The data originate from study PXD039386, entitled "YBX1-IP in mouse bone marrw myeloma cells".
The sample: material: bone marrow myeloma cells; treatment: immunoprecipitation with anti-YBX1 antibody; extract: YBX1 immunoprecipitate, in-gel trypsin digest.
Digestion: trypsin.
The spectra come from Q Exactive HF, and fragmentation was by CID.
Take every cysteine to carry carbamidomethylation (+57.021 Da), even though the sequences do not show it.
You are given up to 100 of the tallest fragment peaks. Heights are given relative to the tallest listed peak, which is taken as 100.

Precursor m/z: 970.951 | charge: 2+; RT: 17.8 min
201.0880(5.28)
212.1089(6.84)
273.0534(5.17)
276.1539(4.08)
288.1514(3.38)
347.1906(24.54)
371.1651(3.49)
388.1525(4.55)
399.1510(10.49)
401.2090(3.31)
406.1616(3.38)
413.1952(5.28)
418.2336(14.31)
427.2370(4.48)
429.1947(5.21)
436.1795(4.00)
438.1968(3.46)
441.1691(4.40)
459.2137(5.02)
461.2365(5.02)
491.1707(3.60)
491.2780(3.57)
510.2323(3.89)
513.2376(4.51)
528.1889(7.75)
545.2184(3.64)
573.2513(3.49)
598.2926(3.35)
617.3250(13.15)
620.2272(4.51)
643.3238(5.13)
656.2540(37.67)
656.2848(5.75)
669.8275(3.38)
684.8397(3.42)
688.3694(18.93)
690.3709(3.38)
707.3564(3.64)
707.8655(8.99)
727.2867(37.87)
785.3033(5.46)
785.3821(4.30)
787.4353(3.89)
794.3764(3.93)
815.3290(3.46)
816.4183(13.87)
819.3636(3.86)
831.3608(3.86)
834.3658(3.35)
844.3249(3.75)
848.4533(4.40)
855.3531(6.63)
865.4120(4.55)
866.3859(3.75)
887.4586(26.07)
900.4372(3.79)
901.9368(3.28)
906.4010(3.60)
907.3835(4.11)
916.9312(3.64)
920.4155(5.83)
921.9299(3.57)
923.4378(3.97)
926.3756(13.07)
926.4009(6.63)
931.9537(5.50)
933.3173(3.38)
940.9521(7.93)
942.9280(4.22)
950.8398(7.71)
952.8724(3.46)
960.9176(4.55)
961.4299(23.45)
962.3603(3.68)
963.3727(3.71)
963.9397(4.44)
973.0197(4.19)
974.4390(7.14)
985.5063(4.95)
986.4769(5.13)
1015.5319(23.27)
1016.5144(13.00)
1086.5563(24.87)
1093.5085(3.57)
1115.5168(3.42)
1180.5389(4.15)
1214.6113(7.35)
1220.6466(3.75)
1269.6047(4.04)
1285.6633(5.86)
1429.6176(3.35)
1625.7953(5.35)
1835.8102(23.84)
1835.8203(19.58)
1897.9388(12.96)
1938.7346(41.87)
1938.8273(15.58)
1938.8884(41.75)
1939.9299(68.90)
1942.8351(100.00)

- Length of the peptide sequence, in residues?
  It contains 19 residues.

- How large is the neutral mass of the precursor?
  1939.887 Da, where the mass equals 2 times (m/z − 1.00728).

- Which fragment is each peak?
  y_2 = 276.1539 | y_3 = 347.1906 | y_4 = 418.2336 | y_6 = 617.3250 | y_7 = 688.3694 | y_8 = 816.4183 | y_9 = 887.4586 | y_10 = 1015.5319 | y_11 = 1086.5563 | y_12 = 1214.6113 | y_13 = 1285.6633 | y_13++ = 643.3238 | y_14++ = 707.3564 | b_4 = 399.1510 | b_5 = 528.1889 | b_6 = 656.2540 | b_7 = 727.2867 | b_8 = 855.3531 | b_9 = 926.3756 | y_4-NH3 = 401.2090

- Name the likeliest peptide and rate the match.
  1. [-17.0265]-QSAEEQAQAQAQAQAAAEK 99%